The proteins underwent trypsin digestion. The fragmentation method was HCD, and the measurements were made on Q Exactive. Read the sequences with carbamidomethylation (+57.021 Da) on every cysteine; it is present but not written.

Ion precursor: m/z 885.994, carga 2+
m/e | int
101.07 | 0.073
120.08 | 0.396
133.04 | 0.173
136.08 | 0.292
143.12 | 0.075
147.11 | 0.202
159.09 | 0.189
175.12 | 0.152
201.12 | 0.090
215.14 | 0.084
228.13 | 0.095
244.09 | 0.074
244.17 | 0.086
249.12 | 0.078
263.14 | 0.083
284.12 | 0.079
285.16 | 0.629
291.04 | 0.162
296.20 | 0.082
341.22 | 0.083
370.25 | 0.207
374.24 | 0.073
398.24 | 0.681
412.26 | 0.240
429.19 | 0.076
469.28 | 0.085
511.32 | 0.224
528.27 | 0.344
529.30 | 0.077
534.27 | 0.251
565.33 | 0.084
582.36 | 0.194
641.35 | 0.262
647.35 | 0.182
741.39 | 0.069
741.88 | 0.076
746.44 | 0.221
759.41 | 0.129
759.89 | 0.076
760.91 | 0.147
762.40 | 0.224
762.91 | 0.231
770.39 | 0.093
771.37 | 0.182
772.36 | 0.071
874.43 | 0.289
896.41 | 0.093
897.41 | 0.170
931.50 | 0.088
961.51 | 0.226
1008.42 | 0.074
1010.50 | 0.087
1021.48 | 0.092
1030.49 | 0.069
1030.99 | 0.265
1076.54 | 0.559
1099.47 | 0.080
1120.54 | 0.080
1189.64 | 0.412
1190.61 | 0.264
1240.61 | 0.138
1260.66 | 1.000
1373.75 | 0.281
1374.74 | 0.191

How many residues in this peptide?
Residue count: 17.

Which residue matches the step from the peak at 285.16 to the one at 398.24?
A residue mass of 113.08, that of leucine or isoleucine (L/I), matches the observed gap of 113.08.

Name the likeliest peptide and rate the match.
{"AVNLIAIDSQVLCGAVK": 0.99}

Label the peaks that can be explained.
147.11 (y_1 +K); 374.24 (y_4 +GAV); 534.27 (y_5 +C); 647.35 (y_6 +L); 746.44 (y_7 +V); 961.51 (y_9 +SQ); 1076.54 (y_10 +D); 1189.64 (y_11 +I); 1260.66 (y_12 +A); 1373.75 (y_13 +I); 285.16 (b_3 +AVN); 398.24 (b_4 +L); 511.32 (b_5 +I); 582.36 (b_6 +A); 565.33 (b_6-NH3); 143.12 (a_2); 370.25 (a_4); 228.13 (int. NL); 341.22 (int. NLI); 412.26 (int. NLIA); 101.07 (Q immonium); 133.04 (C(cam) immonium)